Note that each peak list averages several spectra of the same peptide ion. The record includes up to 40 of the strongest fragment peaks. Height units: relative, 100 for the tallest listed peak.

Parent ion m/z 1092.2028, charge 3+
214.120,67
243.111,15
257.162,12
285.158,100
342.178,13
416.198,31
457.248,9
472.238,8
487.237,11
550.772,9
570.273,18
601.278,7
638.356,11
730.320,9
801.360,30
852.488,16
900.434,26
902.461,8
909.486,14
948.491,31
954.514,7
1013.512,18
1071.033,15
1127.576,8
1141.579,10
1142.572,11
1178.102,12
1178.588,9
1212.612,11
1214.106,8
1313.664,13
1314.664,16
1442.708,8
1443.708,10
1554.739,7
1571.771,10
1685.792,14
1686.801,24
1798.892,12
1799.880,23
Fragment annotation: 472.238 = y4; 601.278 = y5 +E; 730.320 = y6 +E; 801.360 = y7 +A; 900.434 = y8 +V; 1013.512 = y9 +L; 1141.579 = y10 +Q; 1212.612 = y11 +A; 1313.664 = y12 +T; 1442.708 = y13 +E; 1685.792 = y15 +DQ; 1798.892 = y16 +I; 342.178 = int. NQV; 457.248 = int. TINQ; 1142.572 = y10 13C; 1314.664 = y12 13C; 1443.708 = y13 13C; 1686.801 = y15 13C; 1799.880 = y16 13C
Plausible peptides:
- AMMKLGAM(ox)ATINQVIDQETAQLVAEEMGHK [40%]
- AMM(ox)KLGAMATINQVIDQETAQLVAEEMGHK [30%]
- AM(ox)MKLGAMATINQVIDQETAQLVAEEMGHK [20%]
The doubt is over which residue is modified.

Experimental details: The sample was obtained from Escherichia coli. Spectra were acquired by HCD fragmentation.